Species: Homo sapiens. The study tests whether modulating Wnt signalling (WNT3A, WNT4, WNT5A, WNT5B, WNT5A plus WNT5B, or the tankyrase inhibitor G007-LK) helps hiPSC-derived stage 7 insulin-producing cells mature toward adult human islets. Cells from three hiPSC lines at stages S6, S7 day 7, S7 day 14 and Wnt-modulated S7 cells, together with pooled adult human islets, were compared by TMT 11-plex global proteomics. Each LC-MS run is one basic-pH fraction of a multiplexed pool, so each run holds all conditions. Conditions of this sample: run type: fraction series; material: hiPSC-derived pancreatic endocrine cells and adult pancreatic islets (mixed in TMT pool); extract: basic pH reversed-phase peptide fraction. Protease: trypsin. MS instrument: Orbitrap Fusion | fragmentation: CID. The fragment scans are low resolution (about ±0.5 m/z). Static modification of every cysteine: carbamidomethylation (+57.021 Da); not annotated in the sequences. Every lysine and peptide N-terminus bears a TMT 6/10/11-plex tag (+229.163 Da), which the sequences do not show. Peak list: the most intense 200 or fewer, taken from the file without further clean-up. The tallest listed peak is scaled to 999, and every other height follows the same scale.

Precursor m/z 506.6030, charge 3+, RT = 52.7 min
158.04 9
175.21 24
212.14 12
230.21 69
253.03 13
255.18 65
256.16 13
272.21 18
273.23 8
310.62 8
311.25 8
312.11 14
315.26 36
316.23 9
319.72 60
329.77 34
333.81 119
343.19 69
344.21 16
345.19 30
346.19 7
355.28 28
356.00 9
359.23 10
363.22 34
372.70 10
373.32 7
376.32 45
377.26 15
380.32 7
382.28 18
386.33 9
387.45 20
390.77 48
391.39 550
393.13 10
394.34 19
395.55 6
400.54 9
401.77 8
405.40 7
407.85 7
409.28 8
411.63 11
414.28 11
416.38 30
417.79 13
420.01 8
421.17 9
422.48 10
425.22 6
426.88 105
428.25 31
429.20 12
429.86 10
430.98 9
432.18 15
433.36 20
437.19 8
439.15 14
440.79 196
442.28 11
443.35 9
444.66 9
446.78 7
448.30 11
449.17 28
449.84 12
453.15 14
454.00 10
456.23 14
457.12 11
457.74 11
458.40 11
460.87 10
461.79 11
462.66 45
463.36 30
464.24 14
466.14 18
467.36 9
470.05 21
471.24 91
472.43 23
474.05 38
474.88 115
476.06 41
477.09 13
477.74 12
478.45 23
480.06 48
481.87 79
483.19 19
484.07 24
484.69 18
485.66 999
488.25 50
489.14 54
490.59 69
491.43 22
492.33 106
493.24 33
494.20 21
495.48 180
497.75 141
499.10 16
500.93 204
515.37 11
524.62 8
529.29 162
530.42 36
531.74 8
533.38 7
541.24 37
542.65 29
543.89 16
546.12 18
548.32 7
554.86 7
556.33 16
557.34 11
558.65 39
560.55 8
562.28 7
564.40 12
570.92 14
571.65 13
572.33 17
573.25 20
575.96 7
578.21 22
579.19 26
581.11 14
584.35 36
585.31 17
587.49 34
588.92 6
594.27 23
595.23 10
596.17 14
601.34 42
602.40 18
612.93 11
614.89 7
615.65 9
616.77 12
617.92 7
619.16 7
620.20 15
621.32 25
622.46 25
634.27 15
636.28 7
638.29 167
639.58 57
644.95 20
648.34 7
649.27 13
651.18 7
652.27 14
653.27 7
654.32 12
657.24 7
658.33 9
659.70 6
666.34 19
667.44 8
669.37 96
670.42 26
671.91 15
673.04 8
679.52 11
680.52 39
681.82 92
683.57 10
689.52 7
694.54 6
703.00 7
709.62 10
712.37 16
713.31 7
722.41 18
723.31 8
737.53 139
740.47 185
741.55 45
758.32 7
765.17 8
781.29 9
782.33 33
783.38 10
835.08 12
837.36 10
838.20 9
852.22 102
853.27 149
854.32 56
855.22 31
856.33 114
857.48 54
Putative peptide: DALHDVQFSTR, probability 99%
Modifications: only the fixed ones; Monoisotopic mass: 1516.7837 Da; Precursor mass error: +2.3 ppm; Share of listed intensity explained: 29%; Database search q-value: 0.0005; Measured neutral mass: 1516.787 Da
Explained peaks: 175.21 (y1); 333.81 (b4^2+); 363.22 (y3); 391.39 (b5^2+); 426.88 (y7^2+); 440.79 (b6^2+); 492.33 (y4-H2O); 495.48 (y8^2+); 500.93 (parent-H2O^3+); 529.29 (b3); 530.42 (b3 13C); 638.29 (y5); 737.53 (y6); 852.22 (y7)